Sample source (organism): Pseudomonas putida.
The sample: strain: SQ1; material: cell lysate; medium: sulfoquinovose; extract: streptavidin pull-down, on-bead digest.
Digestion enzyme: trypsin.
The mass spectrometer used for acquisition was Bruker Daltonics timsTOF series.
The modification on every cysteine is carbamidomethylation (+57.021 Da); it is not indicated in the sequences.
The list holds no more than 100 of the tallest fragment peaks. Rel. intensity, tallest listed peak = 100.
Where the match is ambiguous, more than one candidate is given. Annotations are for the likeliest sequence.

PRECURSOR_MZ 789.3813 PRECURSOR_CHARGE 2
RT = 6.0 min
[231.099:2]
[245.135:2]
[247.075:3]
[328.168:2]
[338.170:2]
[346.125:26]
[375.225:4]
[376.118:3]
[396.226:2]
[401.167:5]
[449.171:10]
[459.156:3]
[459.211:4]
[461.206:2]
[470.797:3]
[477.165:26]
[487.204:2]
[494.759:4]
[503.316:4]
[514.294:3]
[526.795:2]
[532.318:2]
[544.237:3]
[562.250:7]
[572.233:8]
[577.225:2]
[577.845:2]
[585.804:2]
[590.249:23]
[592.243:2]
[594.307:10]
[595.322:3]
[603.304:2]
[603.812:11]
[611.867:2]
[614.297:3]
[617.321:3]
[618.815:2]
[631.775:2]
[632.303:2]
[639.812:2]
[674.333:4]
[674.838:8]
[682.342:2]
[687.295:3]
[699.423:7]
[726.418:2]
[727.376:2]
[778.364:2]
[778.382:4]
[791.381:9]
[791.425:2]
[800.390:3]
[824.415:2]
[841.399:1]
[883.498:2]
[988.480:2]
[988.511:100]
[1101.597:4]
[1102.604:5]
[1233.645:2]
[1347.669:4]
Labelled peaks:
375.23 → y3
503.32 → y4
778.38 → y6
988.51 → y8
494.76 → y8^2+
1101.60 → y9
1347.67 → y11
674.33 → y11^2+
231.10 → b2
346.13 → b3
477.17 → b4
590.25 → b5
687.30 → b6
800.39 → b7
459.16 → b4-H2O
572.23 → b5-H2O
449.17 → a4
562.25 → a5
247.08 → DM internal
376.12 → EDM internal
614.30 → PICDK internal
727.38 → PICDKL internal
1102.60 → y9 M+1
Best match: TEDMLPICDKLDK (confidence 0.99)
Calculated mass: 1576.7477 Da | Precursor error: +0.2 ppm | Matched intensity: 69% | Bonds covered: 8 of 12 | Order not shown by the fragments: T1-E2, C8-D9, L11-K13